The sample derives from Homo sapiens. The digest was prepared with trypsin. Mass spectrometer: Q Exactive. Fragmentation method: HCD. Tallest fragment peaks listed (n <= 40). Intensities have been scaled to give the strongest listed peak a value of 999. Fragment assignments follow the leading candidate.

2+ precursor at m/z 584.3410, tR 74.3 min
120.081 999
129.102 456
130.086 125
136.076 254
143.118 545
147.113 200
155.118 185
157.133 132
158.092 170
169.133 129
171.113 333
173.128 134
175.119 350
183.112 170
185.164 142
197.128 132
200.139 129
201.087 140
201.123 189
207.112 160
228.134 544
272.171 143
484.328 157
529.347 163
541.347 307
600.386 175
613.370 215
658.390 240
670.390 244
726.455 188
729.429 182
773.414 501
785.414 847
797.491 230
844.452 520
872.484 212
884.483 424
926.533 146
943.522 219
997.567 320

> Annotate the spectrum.
a2: 143.118
y1: 175.119
b2: 171.113
y9: 997.567
y7: 797.491
y5: 613.370
y6: 726.455
y1-NH3: 158.092
y4: 484.328
y8: 926.533
y2: 272.171

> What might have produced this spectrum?
AVAQ(+0.98)ALEVIPR
Confidence: 99%

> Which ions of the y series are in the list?
y1, y2, y4, y5, y6, y7, y8 and y9.

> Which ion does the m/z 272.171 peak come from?
m/z 272.171 is identified as y2, representing the last 2 residues (PR), charge 1+.